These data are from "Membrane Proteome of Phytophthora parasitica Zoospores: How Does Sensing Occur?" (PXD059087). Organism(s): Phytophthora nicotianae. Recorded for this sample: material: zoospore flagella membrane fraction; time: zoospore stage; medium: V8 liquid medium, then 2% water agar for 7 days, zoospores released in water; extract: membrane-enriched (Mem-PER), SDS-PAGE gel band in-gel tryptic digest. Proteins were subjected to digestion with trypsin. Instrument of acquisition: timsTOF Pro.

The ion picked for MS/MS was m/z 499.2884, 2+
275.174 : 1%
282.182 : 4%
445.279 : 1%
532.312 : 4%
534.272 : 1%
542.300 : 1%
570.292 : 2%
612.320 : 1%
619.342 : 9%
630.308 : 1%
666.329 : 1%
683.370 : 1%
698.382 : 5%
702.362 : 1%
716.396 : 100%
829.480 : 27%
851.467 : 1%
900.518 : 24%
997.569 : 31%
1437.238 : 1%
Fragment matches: 275.174 y3+, 282.182 b3+, 445.279 y5+, 532.312 y6+, 619.342 y7+, 698.382 y8-H2O+, 716.396 y8+, 829.480 y9+, 851.467 b10+, 900.518 y10+, 997.569 parent+
Suggested sequence: PALPSSGLGAK
Match confidence: 99%
Close rivals: -
Mods: none
Mass error: +1.9 ppm
Intensity explained: 95%
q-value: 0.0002
Observed mass: 996.562 Da
Specificity: one end was not made by the enzyme